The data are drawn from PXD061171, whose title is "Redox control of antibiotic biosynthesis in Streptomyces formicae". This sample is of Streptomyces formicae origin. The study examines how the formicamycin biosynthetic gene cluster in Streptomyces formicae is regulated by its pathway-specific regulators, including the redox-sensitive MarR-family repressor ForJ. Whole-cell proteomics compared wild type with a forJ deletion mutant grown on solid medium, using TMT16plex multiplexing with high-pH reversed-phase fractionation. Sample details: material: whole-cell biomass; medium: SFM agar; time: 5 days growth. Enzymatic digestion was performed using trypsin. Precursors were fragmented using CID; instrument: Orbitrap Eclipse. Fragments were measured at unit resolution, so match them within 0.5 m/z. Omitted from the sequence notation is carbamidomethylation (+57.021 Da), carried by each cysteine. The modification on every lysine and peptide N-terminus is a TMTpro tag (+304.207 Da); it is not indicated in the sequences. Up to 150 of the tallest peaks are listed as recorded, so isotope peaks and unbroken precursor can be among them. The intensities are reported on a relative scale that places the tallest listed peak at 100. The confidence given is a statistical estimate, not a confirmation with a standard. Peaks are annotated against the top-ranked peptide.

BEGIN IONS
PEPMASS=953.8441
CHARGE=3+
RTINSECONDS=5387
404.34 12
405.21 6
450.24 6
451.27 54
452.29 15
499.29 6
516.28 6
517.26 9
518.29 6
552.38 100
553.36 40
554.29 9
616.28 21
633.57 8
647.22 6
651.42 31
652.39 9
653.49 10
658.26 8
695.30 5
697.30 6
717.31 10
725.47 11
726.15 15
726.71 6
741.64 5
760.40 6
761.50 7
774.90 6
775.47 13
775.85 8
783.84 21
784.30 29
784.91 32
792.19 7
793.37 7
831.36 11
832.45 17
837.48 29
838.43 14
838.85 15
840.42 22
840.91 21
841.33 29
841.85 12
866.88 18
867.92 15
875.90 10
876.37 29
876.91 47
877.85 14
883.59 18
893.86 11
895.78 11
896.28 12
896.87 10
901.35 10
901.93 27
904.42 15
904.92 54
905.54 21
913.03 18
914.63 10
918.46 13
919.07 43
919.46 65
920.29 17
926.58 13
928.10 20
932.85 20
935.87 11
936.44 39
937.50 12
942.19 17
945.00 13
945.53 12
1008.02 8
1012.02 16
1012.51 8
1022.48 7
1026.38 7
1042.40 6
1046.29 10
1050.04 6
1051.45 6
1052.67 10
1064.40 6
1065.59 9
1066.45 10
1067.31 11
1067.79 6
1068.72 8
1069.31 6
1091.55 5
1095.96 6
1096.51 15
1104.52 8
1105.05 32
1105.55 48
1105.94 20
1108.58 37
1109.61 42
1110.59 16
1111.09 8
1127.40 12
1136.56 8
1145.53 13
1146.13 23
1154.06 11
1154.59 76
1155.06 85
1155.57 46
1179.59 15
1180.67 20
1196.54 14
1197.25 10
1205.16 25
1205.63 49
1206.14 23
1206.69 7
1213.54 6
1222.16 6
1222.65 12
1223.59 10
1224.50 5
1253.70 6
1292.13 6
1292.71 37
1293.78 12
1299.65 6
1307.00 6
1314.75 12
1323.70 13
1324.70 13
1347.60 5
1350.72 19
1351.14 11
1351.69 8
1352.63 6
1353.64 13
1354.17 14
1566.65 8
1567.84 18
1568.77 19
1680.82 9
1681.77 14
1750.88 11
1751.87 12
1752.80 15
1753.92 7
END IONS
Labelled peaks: y2 552.38 | b20^2 1155.06 | y1 451.27 | b16^2 904.92 | b15^2 876.91 | y2 M+1 553.36 | y7 1108.58 | y9 1292.71 | b19^2 1105.05 | y3 651.42 | y4 837.48 | b13^2 784.30 | b21^2 1205.16 | b14^2 840.91 | b18^2 1012.02 | y8 1179.59 | y1 M+1 452.29 | b5-17 904.42 | y4 M+1 838.43 | b10 1324.70 | b1 404.34 | y9 M+1 1293.78 | y3 M+1 652.39 | b14 1680.82 | b2 517.26 | b8-18 1104.52 | b19-18^2 1095.96 | b11-18^2 697.30 | y6 1051.45 | b2-18 499.29 | y7-17 1091.55
Ranked matches:
#1 VLDCQ[Deamidated]GSGTTSGVIAGVDWVTK - about even, 40%
#2 none of these - about even, 60%